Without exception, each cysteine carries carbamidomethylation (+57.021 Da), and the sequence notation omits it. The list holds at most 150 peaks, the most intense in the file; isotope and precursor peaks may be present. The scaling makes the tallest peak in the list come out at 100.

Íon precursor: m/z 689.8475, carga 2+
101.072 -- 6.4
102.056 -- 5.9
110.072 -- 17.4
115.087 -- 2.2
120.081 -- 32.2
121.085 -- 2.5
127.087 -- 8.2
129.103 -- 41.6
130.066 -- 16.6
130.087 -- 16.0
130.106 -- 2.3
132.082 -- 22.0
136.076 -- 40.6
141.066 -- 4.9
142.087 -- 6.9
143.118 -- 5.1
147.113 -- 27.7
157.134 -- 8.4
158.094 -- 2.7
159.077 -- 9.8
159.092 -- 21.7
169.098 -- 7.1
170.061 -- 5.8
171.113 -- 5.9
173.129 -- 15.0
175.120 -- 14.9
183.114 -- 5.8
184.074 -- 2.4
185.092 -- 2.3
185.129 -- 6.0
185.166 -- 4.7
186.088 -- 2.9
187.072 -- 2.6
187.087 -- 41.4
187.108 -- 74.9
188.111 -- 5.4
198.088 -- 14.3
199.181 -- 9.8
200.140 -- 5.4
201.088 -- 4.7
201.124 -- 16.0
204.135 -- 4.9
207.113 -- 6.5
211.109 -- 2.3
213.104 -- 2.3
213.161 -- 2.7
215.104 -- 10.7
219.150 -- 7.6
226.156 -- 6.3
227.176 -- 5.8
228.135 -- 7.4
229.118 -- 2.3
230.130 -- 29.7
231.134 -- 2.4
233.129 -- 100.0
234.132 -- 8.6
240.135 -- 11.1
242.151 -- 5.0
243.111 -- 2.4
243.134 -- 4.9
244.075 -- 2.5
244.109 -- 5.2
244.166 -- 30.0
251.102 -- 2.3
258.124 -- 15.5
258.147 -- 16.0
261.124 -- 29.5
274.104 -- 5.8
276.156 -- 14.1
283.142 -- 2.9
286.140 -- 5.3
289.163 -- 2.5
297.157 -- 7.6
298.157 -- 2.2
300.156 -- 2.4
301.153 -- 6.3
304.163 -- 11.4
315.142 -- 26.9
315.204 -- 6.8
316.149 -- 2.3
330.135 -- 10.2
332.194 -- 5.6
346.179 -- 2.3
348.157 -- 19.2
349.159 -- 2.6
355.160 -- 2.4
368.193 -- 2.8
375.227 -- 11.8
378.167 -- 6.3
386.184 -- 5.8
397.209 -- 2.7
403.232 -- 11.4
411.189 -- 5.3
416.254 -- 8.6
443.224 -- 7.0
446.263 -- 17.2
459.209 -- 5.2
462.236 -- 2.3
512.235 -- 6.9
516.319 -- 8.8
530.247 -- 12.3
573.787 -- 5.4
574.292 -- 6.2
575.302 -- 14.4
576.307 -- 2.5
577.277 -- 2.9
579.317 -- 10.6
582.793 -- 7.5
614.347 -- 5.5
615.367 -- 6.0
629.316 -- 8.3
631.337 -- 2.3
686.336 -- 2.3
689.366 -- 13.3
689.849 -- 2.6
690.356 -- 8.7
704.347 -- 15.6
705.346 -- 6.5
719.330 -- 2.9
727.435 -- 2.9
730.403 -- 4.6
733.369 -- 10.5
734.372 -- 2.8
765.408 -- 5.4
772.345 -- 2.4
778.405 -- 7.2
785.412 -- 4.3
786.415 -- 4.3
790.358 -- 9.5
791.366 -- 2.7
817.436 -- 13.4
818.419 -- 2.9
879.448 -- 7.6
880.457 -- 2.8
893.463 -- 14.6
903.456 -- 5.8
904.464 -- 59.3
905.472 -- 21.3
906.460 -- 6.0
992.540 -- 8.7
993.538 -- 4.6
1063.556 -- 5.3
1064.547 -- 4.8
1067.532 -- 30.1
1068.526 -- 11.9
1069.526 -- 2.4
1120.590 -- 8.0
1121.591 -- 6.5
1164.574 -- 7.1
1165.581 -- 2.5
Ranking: {"DVPYSLEEAVEK": "probable"}
Modifications: none
Chemical formula: C61H95N13O23
Calculated mass: 1377.6664 Da
Precursor mass error: +10.2 ppm
Explained intensity: 34%
Cleavages seen: 10 of 11
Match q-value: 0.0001
Protein: threonine--tRNA ligase (NCU02380, V5IKE8)
Residues the ladder does not order: D1-V2
Explained peaks:
* 102.056 = imm(E)
* 129.103 = y1-18
* 130.087 = y1-17
* 130.106 = y1-18 isotope
* 136.076 = imm(Y)
* 147.113 = y1
* 187.108 = a2
* 188.111 = a2 isotope
* 215.104 = b2
* 258.147 = y2-18
* 276.156 = y2
* 300.156 = internal EAV
* 348.157 = internal PYS
* 349.159 = internal PYS isotope
* 375.227 = y3
* 446.263 = y4
* 459.209 = internal SLEE
* 573.787 = y10-18^2+
* 574.292 = y10-17^2+
* 575.302 = y5
* 576.307 = y5 isotope
* 582.793 = y10^2+
* 686.336 = y6-18
* 704.347 = y6
* 705.346 = y6 isotope
* 719.330 = internal PYSLEE
* 817.436 = y7
* 904.464 = y8
* 905.472 = y8 isotope
* 1067.532 = y9
* 1068.526 = y9 isotope
* 1069.526 = y9 2nd isotope
* 1164.574 = y10
* 1165.581 = y10 isotope

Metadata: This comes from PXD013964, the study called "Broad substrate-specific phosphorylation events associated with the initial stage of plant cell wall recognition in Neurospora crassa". Derived from Neurospora crassa. Sample conditions: strain: FGSC 2489; genotype: wild type; medium: Vogel's salts, pre-grown on 2% sucrose; treatment: D-xylose; dose: 2 mM; time: 2 minute. Enzyme used for proteolysis: trypsin. What were the spectra measured on? Q Exactive.